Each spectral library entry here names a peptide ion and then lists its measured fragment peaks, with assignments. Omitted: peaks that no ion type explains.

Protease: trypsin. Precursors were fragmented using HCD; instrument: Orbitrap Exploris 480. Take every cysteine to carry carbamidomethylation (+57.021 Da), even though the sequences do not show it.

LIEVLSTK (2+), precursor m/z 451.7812
147.113/7 <y1> | 199.180/92 <a2> | 227.175/22 <b2> |
248.160/7 <y2> | 335.192/17 <y3> | 448.278/12 <y4> |
547.345/17 <y5> | 658.377/13 <y6-H2O> | 676.387/100 <y6> |
789.468/27 <y7>
ID confidence: 0.99

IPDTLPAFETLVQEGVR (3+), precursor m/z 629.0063
101.071/6 <immonium Q> | 102.055/26 <immonium E> | 120.081/63 <immonium F> |
175.121/12 <y1> | 187.144/11 <int. TL-CO> | 213.086/14 <int. PD> |
215.138/13 <int. TL> | 228.133/6 <int. VQ> | 277.116/9 <int. FE> |
331.208/22 <y3> | 427.217/11 <b4> | 445.205/8 <int. PAFE> |
460.250/26 <y4> | 540.304/17 <b5> | 570.293/7 <y5-H2O> |
571.286/11 <y5-NH3> | 588.308/75 <y5> | 687.377/100 <y6> |
708.392/36 <b7> | 800.461/30 <y7> | 855.459/22 <b8> |
901.505/32 <y8> | 984.503/18 <b9> | 1030.547/8 <y9> |
1067.540/25 <b10-H2O> | 1085.545/15 <b10>
ID confidence: 0.98

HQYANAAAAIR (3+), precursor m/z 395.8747
110.071/24 <immonium H> | 115.087/14 <int. AA-CO> | 136.076/12 <immonium Y> |
143.081/14 <int. AA> | 158.092/7 <y1-NH3> | 175.119/28 <y1> |
186.087/6 <int. AN> | 250.616/7 <b4(2+)> | 266.124/17 <b2> |
271.176/7 <y2-NH3> | 288.203/15 <y2> | 359.240/36 <y3> |
411.178/5 <b3-H2O> | 429.188/23 <b3> | 430.277/100 <y4> |
500.225/17 <b4> | 501.313/38 <y5> | 572.355/12 <y6> |
614.267/44 <b5> | 668.278/7 <b6-NH3> | 685.303/29 <b6> |
739.319/5 <b7-NH3>
ID confidence: 0.99

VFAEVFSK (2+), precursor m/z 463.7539
120.081/99 <immonium F> | 129.102/14 <y1-H2O> | 147.113/12 <y1> |
219.149/87 <a2> | 234.144/16 <y2> | 247.144/25 <b2> |
300.155/12 <int. AEV> | 381.213/23 <y3> | 480.283/17 <y4> |
680.360/100 <y6> | 827.428/50 <y7>
ID confidence: 0.99